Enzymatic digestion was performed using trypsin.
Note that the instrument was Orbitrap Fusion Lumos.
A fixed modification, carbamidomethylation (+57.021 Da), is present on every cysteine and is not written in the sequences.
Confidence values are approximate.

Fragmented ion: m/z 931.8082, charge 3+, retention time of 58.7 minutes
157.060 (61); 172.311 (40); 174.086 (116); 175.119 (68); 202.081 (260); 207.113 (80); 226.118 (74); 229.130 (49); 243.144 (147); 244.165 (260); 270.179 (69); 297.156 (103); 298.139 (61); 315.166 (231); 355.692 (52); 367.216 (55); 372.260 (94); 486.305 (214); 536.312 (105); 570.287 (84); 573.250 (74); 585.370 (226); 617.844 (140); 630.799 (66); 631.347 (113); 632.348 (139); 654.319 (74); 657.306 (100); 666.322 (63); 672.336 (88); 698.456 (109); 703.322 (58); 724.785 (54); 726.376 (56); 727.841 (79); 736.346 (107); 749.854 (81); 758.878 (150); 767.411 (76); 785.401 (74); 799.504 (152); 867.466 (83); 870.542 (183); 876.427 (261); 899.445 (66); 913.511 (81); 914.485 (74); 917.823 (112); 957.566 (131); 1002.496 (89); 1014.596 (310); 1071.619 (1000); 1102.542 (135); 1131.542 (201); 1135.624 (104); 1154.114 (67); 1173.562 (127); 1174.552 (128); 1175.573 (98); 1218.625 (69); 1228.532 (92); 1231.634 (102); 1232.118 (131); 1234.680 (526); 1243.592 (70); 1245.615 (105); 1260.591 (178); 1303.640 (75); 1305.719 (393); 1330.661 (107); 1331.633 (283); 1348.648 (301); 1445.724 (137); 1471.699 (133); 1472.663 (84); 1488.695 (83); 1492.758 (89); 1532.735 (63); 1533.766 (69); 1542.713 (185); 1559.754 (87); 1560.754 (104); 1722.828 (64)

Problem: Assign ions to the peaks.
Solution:
y2	244.165
y3	372.260
y4	486.305
y5	585.370
y6	698.456
y7	799.504
y8	870.542
y9	957.566
y10	1014.596
y11	1071.619
y11 2+	536.312
y12	1234.680
y12 2+	617.844
y13	1305.719
y15 2+	767.411
b2	202.081
b3	315.166
b5	573.250
b7	876.427
b10	1173.562
b11	1260.591
b11 2+	630.799
b12	1331.633
b12 2+	666.322
b13	1488.695
b14	1559.754
b15	1722.828
y23-NH3 2+	1231.634
b3-H2O	297.156
b3-NH3	298.139
b12-H2O 2+	657.306
b13-NH3	1471.699
b13-NH3 2+	736.346
b14-NH3	1542.713
a2	174.086
AR(+0.98) internal	229.130
NK internal	243.144
b14 M+1	1560.754

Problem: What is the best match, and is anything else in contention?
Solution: {"NSLEEFRPEASAR(+0.98)AYGGSATIVNKPK": "90%"}

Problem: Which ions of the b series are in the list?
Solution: b2, b3, b5, b7, b10, b11, b12, b13, b14 and b15.

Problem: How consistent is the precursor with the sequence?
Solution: A theoretical m/z of 931.8104 puts the error at -2.3 ppm.